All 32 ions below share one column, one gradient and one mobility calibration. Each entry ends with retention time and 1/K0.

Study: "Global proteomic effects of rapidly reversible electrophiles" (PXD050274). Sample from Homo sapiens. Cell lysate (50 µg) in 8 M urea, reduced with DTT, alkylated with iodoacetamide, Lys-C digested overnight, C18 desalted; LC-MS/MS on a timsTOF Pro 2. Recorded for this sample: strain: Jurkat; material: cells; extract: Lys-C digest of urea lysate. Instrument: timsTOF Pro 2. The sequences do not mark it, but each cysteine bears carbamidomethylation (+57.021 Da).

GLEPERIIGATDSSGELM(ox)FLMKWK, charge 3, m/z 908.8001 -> 1/K0 0.971, RT 48.2 min
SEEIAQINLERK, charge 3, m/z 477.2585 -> 1/K0 0.765, RT 26.2 min
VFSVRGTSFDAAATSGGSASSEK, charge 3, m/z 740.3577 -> 1/K0 1.005, RT 28.0 min
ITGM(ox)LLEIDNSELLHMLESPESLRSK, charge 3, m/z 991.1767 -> 1/K0 1.078, RT 46.2 min
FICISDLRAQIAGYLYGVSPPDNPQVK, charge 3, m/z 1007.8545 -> 1/K0 1.134, RT 48.9 min
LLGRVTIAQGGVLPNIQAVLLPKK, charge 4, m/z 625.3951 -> 1/K0 0.915, RT 42.6 min
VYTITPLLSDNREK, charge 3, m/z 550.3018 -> 1/K0 0.835, RT 32.3 min
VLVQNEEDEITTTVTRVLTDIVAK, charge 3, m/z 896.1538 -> 1/K0 1.082, RT 56.4 min
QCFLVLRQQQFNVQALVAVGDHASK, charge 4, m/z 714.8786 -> 1/K0 0.964, RT 40.6 min
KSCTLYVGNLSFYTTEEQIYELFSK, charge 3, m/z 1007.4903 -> 1/K0 1.023, RT 51.5 min
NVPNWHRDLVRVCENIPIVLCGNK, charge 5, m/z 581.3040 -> 1/K0 0.841, RT 37.1 min
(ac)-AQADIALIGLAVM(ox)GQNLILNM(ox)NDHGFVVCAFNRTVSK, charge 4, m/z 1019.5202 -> 1/K0 1.144, RT 55.8 min
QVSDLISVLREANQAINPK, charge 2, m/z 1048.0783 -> 1/K0 1.248, RT 44.3 min
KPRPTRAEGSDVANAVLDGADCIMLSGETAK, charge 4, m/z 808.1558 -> 1/K0 0.916, RT 37.0 min
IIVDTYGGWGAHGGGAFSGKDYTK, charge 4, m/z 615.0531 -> 1/K0 0.919, RT 31.4 min
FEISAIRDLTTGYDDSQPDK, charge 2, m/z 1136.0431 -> 1/K0 1.222, RT 38.2 min
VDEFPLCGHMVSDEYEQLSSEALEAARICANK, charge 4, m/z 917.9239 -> 1/K0 0.994, RT 45.1 min
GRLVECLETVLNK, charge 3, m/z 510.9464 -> 1/K0 0.738, RT 36.2 min
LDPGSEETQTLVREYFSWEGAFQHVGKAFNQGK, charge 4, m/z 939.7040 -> 1/K0 1.063, RT 47.5 min
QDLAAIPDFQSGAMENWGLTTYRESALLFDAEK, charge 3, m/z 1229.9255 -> 1/K0 1.137, RT 51.2 min
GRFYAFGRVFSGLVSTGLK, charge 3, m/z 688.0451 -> 1/K0 0.939, RT 40.6 min
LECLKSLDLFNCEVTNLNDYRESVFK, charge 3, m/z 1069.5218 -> 1/K0 1.076, RT 45.0 min
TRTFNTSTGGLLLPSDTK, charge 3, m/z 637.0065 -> 1/K0 0.903, RT 30.9 min
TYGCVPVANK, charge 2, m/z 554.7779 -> 1/K0 0.823, RT 21.8 min
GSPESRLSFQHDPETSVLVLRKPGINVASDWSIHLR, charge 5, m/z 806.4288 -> 1/K0 0.990, RT 37.0 min
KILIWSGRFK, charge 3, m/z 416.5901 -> 1/K0 0.727, RT 29.5 min
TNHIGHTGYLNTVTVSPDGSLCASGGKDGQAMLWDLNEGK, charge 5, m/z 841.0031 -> 1/K0 1.035, RT 36.0 min
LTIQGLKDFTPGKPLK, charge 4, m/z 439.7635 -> 1/K0 0.770, RT 33.0 min
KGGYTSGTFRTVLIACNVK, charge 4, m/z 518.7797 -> 1/K0 0.799, RT 29.6 min
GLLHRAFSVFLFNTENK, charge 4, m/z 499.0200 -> 1/K0 0.782, RT 39.8 min
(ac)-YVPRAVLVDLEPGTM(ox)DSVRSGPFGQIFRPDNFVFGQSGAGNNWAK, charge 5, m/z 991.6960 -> 1/K0 1.015, RT 46.5 min
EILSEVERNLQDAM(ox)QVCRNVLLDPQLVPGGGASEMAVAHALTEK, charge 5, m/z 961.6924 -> 1/K0 1.112, RT 48.3 min